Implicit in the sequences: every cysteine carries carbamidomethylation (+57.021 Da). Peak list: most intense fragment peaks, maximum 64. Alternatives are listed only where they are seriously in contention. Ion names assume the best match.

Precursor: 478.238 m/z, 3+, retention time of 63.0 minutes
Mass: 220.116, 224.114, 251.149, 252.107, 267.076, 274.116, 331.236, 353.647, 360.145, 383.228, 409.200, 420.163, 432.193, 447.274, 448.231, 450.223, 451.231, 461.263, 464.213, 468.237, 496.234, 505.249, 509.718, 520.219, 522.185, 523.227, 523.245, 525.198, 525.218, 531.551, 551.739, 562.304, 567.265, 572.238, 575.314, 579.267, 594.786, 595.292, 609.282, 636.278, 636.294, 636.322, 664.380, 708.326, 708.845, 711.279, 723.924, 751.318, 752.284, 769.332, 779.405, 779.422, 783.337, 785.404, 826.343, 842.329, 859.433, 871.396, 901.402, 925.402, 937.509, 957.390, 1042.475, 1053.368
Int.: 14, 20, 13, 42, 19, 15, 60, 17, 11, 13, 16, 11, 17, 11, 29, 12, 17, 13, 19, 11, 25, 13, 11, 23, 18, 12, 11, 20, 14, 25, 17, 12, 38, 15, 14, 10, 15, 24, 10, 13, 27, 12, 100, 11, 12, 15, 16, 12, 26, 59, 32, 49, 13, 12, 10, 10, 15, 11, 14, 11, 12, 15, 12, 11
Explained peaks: 331.236 y3 | 468.237 a4 | 496.234 b4 | 520.219 int. DWFA | 551.739 b9 2+ | 567.265 b5 | 594.786 y10 2+ | 636.294 b6-H2O | 664.380 y5 | 751.318 b7-H2O | 769.332 b7 | 779.405 y6
Leading candidate: MLHNASDWFAIK, almost certain
Mods: none; Calculated monoisotopic mass: 1431.6969 Da; Share of listed intensity explained: 34%; Bond coverage: 6 of 11; Species: Flavobacterium johnsoniae; Observed mass: 1431.692 Da; Residues whose order the peaks leave open: M1-L2, H3-N4, W8-F9, A10-K12

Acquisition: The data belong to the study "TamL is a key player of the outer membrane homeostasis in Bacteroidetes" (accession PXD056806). Taxon: Flavobacterium johnsoniae. Experimental condition: medium: CYE medium. Digested with trypsin. Instrument for these spectra: timsTOF Pro.